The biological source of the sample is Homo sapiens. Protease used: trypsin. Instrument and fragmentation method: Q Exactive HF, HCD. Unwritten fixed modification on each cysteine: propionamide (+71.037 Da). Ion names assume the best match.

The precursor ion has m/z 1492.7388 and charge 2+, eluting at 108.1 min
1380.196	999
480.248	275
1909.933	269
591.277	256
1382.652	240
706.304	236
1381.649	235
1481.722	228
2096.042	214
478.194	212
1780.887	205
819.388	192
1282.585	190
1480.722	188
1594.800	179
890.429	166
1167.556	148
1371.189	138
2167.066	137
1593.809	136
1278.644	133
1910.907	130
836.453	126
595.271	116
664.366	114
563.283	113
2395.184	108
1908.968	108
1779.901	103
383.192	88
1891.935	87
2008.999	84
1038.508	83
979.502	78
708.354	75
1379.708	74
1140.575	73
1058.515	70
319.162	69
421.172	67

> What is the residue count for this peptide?
The peptide has 27 residues.

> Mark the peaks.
{"y3": 319.162, "y5": 595.271, "y6": 708.354, "y7": 836.453, "y9": 1038.508, "y10": 1167.556, "y11": 1282.585, "y12": 1381.649, "y13": 1480.722, "y14": 1593.809, "y15": 1779.901, "y25^2": 1379.708, "b4": 421.172, "b5": 478.194, "b6": 591.277, "b7": 706.304, "b8": 819.388, "b9": 890.429, "y25-NH3^2": 1371.189, "b11-H2O": 1058.515, "b25-NH3^2": 1382.652, "a6": 563.283, "int PGID": 383.192, "int PPGID": 480.248, "y13+i": 1481.722, "y14+i": 1594.800}

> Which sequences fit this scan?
{"[Gln->pyro-Glu]-QDPPGIDLASVEWLVVDESDKLFEDGK": "90%"}

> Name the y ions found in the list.
y3, y5, y6, y7, y9, y10, y11, y12, y13, y14, y15 and y25.